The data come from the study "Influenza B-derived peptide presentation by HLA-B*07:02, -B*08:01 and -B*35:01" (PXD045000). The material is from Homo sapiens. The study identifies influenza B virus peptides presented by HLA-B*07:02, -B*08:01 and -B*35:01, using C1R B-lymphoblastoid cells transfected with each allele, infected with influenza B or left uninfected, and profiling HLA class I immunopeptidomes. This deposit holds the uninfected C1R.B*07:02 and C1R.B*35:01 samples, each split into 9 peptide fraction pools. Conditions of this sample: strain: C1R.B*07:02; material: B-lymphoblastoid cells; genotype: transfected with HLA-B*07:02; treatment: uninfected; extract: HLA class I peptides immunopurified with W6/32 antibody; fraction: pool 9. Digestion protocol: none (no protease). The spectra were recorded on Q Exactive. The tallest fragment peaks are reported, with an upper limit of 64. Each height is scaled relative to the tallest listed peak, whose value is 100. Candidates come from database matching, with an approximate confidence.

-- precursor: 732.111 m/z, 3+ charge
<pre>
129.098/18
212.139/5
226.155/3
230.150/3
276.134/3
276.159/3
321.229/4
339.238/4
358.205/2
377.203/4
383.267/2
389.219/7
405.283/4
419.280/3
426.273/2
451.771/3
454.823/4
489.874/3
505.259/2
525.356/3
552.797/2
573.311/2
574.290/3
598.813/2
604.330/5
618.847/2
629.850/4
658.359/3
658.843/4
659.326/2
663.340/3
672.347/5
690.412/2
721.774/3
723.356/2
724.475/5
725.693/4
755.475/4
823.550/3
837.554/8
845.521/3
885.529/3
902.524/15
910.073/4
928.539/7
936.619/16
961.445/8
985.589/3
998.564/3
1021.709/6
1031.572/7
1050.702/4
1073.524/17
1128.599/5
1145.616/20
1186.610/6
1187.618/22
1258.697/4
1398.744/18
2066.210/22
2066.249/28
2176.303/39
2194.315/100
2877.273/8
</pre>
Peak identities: 276.16 y(2), 377.20 y(3), 505.26 y(4), 604.33 y(5), 845.52 y(7), 902.52 y(8), 451.77 y(8)++, 1031.57 y(9), 1145.62 y(10), 573.31 y(10)++, 1258.70 y(11), 629.85 y(11)++, 928.54 y(17)++, 2066.21 y(19), 226.16 b(2), 339.24 b(3), 426.27 b(4), 724.48 b(7), 837.55 b(8), 419.28 b(8)++, 936.62 b(9), 525.36 b(10)++, 358.21 y(6)-NH3++, 1128.60 y(10)-NH3, 321.23 b(3)-H2O, 2194.32 parent, 383.27 int(AVIV)
Matches:
- KPISKAVIVLNEGIKVQTKE | 99%
Formula: C99H176N26O29; Calculated monoisotopic mass: 2193.3097 Da; Share of listed intensity explained: 50%; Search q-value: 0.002; Protein match: Carboxypeptidase D (CPD, O75976); Species: Homo sapiens; Precursor neutral mass: 2193.311 Da; Residues whose order the peaks leave open: K5-V7, I14-K15, K19-E20